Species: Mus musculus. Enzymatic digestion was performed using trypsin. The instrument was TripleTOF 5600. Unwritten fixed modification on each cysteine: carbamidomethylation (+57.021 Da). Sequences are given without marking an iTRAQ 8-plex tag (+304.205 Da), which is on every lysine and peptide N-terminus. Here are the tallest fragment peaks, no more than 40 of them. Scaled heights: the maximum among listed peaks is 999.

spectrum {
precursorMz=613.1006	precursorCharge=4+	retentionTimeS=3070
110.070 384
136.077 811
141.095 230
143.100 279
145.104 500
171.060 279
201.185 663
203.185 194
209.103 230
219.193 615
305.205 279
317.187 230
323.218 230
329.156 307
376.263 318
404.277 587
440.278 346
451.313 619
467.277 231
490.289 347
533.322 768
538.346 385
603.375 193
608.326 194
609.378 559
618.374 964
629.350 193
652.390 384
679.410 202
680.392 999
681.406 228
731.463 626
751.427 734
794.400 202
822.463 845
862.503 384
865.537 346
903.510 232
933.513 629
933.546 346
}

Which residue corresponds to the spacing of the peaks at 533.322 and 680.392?
Difference 147.070, in line with phenylalanine (F) (residue mass 147.068).

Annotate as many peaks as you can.
451.313 (y1+ +K), 681.406 (y3+ +TE), 865.537 (y5+ +AL), 404.277 (b1+ +V), 533.322 (b2+ +E), 680.392 (b3+ +F), 751.427 (b4+ +A), 822.463 (b5+ +A), 652.390 (a3+), 110.070 (immonium H)

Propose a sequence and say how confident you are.
VEFAALQEALAHALTEK
Chance of being right: 99%

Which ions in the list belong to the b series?
b1, b2, b3, b4 and b5.

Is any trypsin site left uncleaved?
The peptide contains none.

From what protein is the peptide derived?
Nuclear mitotic apparatus protein 1 (Numa1, E9Q7G0), residues 1030 to 1046.